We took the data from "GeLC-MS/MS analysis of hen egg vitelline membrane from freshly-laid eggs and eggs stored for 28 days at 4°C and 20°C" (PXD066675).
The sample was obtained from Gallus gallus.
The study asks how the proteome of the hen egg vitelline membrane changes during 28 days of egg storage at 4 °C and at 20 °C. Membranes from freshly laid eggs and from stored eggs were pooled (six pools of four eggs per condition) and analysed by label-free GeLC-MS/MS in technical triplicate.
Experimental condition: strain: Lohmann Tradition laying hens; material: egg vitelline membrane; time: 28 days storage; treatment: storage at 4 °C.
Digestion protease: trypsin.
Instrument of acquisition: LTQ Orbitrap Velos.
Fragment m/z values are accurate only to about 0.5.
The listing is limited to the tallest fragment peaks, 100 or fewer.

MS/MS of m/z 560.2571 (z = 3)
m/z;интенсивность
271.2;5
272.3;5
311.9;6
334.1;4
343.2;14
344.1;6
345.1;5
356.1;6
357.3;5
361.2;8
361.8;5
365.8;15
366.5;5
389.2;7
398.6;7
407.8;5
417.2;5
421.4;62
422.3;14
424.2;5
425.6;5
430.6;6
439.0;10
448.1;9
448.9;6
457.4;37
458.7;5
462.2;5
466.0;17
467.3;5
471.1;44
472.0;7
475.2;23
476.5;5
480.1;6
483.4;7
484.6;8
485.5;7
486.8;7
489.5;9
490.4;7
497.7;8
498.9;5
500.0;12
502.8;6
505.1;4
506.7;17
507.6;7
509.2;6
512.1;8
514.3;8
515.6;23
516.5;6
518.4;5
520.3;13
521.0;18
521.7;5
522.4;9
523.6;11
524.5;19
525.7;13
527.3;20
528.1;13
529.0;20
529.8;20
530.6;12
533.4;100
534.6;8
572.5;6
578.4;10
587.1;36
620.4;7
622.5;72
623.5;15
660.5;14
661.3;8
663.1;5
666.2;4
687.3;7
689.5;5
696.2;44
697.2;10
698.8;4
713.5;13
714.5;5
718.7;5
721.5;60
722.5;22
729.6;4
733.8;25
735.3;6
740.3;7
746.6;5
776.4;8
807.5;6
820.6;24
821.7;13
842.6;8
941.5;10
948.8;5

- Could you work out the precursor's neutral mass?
  In daltons, 1677.749, from (m/z − 1.00728) × 3.

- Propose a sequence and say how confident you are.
    QC[+57.0215]AM[+15.9949]SHQVVFNWR - very high

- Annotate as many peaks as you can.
  b3-NH3 or y2-H2O (343.2), y2 (361.2), b7-H2O^2 (421.4), y3-H2O (457.4), y3 or y7^2 (475.2), b9-H2O^2 (520.3), y9^2 (587.1), y4 (622.5), y4 13C (623.5), y11^2 (696.2), y5 (721.5), y5 13C (722.5), y6 (820.6), y6 13C (821.7)

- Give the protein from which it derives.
  Mucin-6 (MUC6, F1NBL0), residues 235 to 247 (not unique: other genes encoding it, 2).